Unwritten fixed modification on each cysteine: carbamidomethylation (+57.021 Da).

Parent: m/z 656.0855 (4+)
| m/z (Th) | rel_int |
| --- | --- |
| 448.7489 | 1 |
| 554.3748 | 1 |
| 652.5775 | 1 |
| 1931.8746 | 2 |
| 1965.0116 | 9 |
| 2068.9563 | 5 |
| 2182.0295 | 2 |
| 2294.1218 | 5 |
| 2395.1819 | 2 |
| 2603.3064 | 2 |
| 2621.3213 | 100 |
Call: GGLVLIHGEVVHK(hib)SEQNHSDHSR
Confidence in the match: 0.30
Precursor neutral mass: 2620.313 Da
Fragment annotation: y16 (1931.8746); y17 (2068.9563); y18 (2182.0295); precursor (2621.3213)

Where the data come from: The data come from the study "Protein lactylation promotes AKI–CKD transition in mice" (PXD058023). The origin of the sample is Mus musculus. Sample conditions: material: kidney. The peptides come from proteins digested with trypsin. For these measurements the instrument was timsTOF Pro. Fragment m/z values are singly charged equivalents where a charge could be assigned, and as recorded otherwise.